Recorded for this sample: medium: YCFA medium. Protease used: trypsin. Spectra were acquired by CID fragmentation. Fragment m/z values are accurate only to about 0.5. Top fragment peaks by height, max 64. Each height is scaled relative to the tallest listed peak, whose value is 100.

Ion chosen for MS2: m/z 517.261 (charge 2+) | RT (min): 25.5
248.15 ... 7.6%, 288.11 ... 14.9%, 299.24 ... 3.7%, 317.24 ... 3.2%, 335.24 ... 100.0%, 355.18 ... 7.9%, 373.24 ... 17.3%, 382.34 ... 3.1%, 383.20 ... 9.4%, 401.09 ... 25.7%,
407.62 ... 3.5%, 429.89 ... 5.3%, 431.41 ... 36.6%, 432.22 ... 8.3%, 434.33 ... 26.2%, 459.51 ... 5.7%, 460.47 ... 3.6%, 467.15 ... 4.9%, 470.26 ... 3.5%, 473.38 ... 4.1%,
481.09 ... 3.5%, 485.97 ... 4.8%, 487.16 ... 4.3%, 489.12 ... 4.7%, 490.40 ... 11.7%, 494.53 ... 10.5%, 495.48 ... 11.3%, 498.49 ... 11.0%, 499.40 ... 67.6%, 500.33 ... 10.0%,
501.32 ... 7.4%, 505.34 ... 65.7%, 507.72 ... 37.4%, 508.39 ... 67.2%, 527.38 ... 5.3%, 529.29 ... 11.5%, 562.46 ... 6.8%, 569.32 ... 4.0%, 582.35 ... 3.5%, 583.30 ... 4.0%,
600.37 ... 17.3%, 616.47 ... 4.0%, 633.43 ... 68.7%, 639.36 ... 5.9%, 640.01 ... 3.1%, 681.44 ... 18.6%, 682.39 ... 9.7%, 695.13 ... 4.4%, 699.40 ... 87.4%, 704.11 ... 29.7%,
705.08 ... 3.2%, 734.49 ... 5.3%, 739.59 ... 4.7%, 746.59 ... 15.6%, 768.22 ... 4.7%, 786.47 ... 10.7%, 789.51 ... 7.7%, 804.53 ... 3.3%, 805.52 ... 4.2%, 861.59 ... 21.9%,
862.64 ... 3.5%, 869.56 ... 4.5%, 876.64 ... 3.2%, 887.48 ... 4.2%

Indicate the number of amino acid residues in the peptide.
Residues: 10.

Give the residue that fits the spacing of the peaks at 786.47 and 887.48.
Gap of 101.01 observed, consistent with residue mass 101.05 for threonine (T).

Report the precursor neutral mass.
1032.507 Da, which is the difference m/z − 1.00728 multiplied by 2.

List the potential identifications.
- GDDLQAVSTK, 99%

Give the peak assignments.
248.15 -> y2, 288.11 -> b3, 335.24 -> y3, 373.24 -> a4, 383.20 -> b4-H2O, 401.09 -> b4, 431.41 -> y8++, 434.33 -> y4, 505.34 -> y5, 508.39 -> prec-H2O++, 529.29 -> b5, 582.35 -> b6-H2O, 583.30 -> b6-NH3, 600.37 -> b6, 616.47 -> y6-NH3, 633.43 -> y6, 681.44 -> b7-H2O, 699.40 -> b7, 746.59 -> y7, 786.47 -> b8, 861.59 -> y8, 862.64 -> y8 isotope, 869.56 -> b9-H2O, 887.48 -> b9